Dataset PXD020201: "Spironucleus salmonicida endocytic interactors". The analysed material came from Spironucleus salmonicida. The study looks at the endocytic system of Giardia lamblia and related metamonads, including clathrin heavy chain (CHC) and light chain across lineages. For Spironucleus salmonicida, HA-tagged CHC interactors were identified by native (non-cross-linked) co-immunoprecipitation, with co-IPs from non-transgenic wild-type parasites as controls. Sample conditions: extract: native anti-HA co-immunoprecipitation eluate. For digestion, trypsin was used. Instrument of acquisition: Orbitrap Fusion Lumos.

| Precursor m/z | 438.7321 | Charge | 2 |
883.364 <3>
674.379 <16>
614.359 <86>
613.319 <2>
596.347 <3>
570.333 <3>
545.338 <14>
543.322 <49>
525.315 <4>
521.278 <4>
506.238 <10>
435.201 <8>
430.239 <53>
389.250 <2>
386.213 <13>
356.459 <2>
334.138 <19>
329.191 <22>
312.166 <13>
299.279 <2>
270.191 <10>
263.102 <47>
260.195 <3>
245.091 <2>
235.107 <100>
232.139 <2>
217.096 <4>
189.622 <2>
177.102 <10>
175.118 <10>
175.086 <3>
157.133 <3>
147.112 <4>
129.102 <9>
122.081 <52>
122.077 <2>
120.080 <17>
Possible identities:
  DFAITPGR (99%)
PTMs: none
Molecular formula: C39H61N11O12
Calculated mass: 875.4501 Da
Bonds covered: 6 of 7
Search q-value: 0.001
Species: Spironucleus salmonicida
Neutral mass: 875.450 Da
Residues whose order the peaks leave open: D1-F2
What each peak is: 120.080 [imm(F)], 175.118 [y(1)], 232.139 [y(2)], 235.107 [a(2)], 245.091 [b(2)-H2O], 263.102 [b(2)], 312.166 [y(3)-NH3], 329.191 [y(3)], 334.138 [b(3)], 430.239 [y(4)], 525.315 [y(5)-H2O], 543.322 [y(5)], 596.347 [y(6)-H2O], 614.359 [y(6)]